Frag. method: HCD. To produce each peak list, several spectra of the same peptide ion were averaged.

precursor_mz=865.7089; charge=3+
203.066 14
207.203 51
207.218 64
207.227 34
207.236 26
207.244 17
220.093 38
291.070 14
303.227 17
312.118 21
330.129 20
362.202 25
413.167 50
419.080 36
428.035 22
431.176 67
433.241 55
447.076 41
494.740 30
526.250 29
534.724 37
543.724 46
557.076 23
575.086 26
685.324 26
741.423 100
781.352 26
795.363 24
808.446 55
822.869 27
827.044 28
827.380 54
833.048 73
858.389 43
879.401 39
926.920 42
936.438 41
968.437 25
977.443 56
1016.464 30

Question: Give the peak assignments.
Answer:
- 833.048: precursor-H3PO4+++
- 431.176: b4
- 977.443: y19-H3PO4++
- 433.241: y5
- 413.167: b4-H2O
- 858.389: y17-H3PO4++
- 926.920: y18-H3PO4++
- 936.438: b9-H3PO4
- 879.401: y9
- 1016.464: y10
- 526.250: b5-H2O
- 822.869: y16-H3PO4++
- 685.324: y7
- 781.352: y15++
- 362.202: y4
- 312.118: b3-H2O
- 330.129: b3

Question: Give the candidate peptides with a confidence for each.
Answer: [+42.0106]-ATDTLTHAT[+79.9663]AHAHEHGHHDAGGTK 95%

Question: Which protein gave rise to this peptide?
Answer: Cytochrome bo(3) ubiquinol oxidase subunit 3 (cyoC, P0ABJ3), residues 2 to 25.

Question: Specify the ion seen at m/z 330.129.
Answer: The peak at m/z 330.129 is the ion b3, which here means the first 3 residues (ATD), charge 1+.